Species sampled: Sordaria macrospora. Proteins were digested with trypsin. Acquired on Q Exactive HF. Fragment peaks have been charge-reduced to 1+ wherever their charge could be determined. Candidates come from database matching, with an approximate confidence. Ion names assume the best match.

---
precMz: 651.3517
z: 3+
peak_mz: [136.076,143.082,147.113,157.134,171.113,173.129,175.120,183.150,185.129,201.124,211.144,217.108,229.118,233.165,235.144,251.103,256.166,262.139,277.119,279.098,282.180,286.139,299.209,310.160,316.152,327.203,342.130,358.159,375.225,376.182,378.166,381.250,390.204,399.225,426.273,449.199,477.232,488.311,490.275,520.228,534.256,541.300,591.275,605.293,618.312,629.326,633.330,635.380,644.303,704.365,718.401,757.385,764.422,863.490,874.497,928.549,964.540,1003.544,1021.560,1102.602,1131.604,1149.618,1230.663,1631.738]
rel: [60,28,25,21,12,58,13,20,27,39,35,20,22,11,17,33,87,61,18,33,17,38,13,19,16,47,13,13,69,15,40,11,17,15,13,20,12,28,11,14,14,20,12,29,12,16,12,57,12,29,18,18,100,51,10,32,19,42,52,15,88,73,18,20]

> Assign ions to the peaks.
| m/z | ion |
|---|---|
| 147.113 | y1 +K |
| 262.139 | y2 +D |
| 375.225 | y3 +L |
| 488.311 | y4 +I |
| 635.380 | y5 +F |
| 764.422 | y6 +E |
| 863.490 | y7 +V |
| 964.540 | y8 +T |
| 1021.560 | y9 +G |
| 1149.618 | y11 +GA |
| 143.082 | b2 +AA |
| 256.166 | b3 +L |
| 327.203 | b4 +A |
| 426.273 | b5 +V |
| 541.300 | b6 +D |
| 704.365 | b7 +Y |
| 1003.544 | y9-H2O |
| 1131.604 | y11-H2O |
| 299.209 | a4 |
| 157.134 | AL-CO internal |
| 171.113 | AV internal |
| 173.129 | TV-CO internal |
| 185.129 | AL internal |
| 201.124 | TV internal |
| 229.118 | VE internal |
| 251.103 | DY-CO internal |
| 277.119 | EF internal |
| 279.098 | DY internal |
| 286.139 | AVD internal |
| 378.166 | VDY internal |
| 390.204 | EFI internal |
| 399.225 | LAVD internal |
| 477.232 | VDYV internal |
| 136.076 | imm Y |

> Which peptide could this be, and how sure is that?
#1 AALAVDYVGAGTVEFILDK - almost certain